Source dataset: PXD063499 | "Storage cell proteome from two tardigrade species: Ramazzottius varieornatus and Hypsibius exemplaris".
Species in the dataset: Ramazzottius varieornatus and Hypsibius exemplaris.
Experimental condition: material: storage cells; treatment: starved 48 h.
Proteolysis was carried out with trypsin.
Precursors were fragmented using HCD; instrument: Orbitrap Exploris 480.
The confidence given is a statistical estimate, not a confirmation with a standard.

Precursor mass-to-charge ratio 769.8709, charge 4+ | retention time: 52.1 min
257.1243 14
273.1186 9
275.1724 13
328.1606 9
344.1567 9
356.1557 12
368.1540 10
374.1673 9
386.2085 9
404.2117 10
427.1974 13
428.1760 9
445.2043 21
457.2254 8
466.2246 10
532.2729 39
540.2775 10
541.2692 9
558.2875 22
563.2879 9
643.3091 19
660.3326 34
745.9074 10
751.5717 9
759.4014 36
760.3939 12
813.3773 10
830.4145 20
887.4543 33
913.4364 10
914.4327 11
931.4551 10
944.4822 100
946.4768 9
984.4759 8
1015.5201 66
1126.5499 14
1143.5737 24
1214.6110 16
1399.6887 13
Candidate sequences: {"TASNALSANTATGSQGSSAGGAAQAGGAVQGAEQK": 0.90}
Formula: C121H202N42O52
Calculated monoisotopic mass: 3075.4453 Da
Precursor mass error: +3.0 ppm
Share of listed intensity explained: 88%
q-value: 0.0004
Residues whose order the peaks leave open: T1-N4, S7-T10, A11-A19, G20-A22, G27-A28, G31-A32, Q34-K35
Interpreted peaks:
- internal-QAG, 257.1243
- internal-ASN, 273.1186
- y2, 275.1724
- internal-GAAQ, 328.1606
- internal-ASNA, 344.1567
- b4-H2O, 356.1557
- b4, 374.1673
- y3-H2O, 386.2085
- y3, 404.2117
- b5-H2O, 427.1974
- b5-NH3, 428.1760
- b5, 445.2043
- y5, 532.2729
- b6-H2O, 540.2775
- b6-NH3, 541.2692
- b6, 558.2875
- y12-H2O++, 563.2879
- y6-NH3, 643.3091
- y6, 660.3326
- y7, 759.4014
- b9-NH3, 813.3773
- y9, 887.4543
- b10-H2O, 913.4364
- b10-NH3, 914.4327
- b10, 931.4551
- y10, 944.4822
- b11-H2O, 984.4759
- y11, 1015.5201
- y12-NH3, 1126.5499
- y12, 1143.5737
- y13, 1214.6110
- y16, 1399.6887